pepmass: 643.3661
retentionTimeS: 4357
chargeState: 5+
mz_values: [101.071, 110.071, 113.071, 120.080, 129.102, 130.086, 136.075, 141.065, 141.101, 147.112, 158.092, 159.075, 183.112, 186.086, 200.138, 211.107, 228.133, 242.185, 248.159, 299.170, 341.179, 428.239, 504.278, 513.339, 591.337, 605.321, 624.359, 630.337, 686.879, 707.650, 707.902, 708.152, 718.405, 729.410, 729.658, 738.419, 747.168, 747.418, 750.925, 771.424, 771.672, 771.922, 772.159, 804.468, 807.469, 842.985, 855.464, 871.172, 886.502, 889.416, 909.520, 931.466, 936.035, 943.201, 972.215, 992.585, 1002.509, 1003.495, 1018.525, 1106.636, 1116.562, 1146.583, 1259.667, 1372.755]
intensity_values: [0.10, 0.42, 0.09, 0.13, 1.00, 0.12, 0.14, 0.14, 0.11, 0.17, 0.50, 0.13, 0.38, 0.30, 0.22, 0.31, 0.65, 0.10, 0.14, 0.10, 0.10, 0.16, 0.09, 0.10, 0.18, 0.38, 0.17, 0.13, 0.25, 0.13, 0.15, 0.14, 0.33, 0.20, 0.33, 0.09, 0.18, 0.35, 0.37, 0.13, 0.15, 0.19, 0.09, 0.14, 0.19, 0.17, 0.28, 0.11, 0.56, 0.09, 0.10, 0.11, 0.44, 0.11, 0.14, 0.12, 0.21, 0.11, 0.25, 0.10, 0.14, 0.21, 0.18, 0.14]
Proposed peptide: INASTDSLAKDLIVSALKLIQYHLTQQTK
Confidence: firm
Mods: none; Calculated mass: 3211.7816 Da; Precursor mass error: +3.9 ppm; Bonds covered: 23 of 28; Order not fixed by the main ion series: I1-N2, S7-L8, A9-K10, D11-L12
Explained peaks: y1 = 147.112, y2 = 248.159, y4 = 504.278, y5 = 605.321, y6 = 718.405, y7 = 855.464, y7^2+ = 428.239, y8 = 1018.525, y9 = 1146.583, y10 = 1259.667, y10^2+ = 630.337, y11 = 1372.755, y11^2+ = 686.879, y12^2+ = 750.925, y13^2+ = 807.469, y14^2+ = 842.985, y15^2+ = 886.502, y15^3+ = 591.337, y16^2+ = 936.035, y16^3+ = 624.359, y17^2+ = 992.585, y19^2+ = 1106.636, y21^3+ = 804.468, y23^3+ = 871.172, y24^3+ = 909.520, y25^3+ = 943.201, y26^3+ = 972.215, b2 = 228.133, b3 = 299.170, y1-H2O = 129.102, y1-NH3 = 130.086, b2-NH3 = 211.107, a2 = 200.138, int(AS-H2O) = 141.065, int(NA-CO) = 158.092, int(AS) = 159.075, int(NA) = 186.086, int(LK) = 242.185, imm. Q = 101.071, imm. H = 110.071, imm. Y = 136.075

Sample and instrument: The material is from Homo sapiens. Experimental condition: material: ejaculated spermatozoa. Peptides were produced with trypsin as the protease. Tandem mass spectra were obtained by HCD.